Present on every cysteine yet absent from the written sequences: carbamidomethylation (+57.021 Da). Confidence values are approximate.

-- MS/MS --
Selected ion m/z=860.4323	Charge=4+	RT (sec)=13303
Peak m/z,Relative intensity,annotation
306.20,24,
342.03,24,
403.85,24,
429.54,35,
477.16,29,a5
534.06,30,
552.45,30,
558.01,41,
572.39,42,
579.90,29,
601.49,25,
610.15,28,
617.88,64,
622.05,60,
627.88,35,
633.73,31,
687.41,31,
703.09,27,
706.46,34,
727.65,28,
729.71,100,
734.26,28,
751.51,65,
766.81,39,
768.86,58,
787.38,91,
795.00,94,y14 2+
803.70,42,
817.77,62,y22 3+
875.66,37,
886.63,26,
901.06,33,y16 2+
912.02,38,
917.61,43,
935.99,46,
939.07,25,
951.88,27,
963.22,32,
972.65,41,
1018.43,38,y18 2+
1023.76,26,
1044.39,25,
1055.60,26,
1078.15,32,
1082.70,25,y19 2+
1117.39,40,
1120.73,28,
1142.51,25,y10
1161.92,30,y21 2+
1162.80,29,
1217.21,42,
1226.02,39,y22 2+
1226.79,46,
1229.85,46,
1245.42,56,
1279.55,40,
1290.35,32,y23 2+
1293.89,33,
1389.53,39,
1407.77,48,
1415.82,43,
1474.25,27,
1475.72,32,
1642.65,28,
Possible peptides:
- FQSAAIGALQEASEAYLVGLFEDTNLCAIHAK picked at isotope +1 [tentative]
- FQ(+0.98)SAAIGALQEASEAYLVGLFEDTNLCAIHAK [speculative]
- FQSAAIGALQ(+0.98)EASEAYLVGLFEDTNLCAIHAK [speculative]
Neutral mass: 3437.700 Da (M+1 peak)

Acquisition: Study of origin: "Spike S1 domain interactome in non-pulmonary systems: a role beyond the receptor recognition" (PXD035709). The origin of the sample is Homo sapiens. The proteins underwent trypsin digestion. The fragmentation method was CID, and the measurements were made on LTQ. Low-resolution MS/MS; allow 0.5 m/z on fragment masses.